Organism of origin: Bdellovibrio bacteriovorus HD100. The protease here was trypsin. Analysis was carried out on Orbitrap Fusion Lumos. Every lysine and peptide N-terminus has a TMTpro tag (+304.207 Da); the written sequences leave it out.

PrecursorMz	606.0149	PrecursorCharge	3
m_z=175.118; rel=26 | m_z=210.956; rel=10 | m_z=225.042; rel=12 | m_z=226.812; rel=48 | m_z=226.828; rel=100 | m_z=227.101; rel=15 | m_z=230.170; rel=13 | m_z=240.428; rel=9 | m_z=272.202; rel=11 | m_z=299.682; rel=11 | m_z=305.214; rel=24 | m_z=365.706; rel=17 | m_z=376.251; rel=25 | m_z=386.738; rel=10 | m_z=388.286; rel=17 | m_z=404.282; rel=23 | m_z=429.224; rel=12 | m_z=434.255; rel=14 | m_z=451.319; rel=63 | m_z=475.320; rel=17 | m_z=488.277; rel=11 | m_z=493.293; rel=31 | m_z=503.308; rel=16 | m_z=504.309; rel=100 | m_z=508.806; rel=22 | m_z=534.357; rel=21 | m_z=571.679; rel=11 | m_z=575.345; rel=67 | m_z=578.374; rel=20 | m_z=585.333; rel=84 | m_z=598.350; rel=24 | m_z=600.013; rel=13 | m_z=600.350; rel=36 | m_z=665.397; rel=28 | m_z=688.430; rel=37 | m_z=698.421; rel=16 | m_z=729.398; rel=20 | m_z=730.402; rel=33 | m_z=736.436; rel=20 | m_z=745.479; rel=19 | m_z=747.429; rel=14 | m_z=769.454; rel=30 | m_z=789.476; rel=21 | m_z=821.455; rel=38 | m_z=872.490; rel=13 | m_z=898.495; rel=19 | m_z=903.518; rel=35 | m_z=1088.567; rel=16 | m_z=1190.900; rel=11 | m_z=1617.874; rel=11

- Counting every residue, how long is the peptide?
  The peptide has 11 residues.

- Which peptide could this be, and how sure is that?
  VNGITNLAMM(ox)K
Chance of being right: 0.98

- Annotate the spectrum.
  * 451.319 = y1
* 598.350 = y2
* 299.682 = y2++
* 729.398 = y3
* 404.282 = b1
* 575.345 = b3
* 688.430 = b4
* 789.476 = b5
* 903.518 = b6
* 534.357 = y2-CH4SO
* 665.397 = y3-CH4SO
* 736.436 = y4-CH4SO
* 600.013 = prec-H2O+++
* 305.214 = tag ion

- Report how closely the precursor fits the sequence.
  The m/z should be 606.0154 in theory, so the error is -0.8 ppm.

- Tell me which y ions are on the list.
  y1, y2 and y3.

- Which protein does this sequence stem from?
  Adenylosuccinate synthetase (purA, Q6MN06), residues 323 to 333.

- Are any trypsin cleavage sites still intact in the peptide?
  There are none.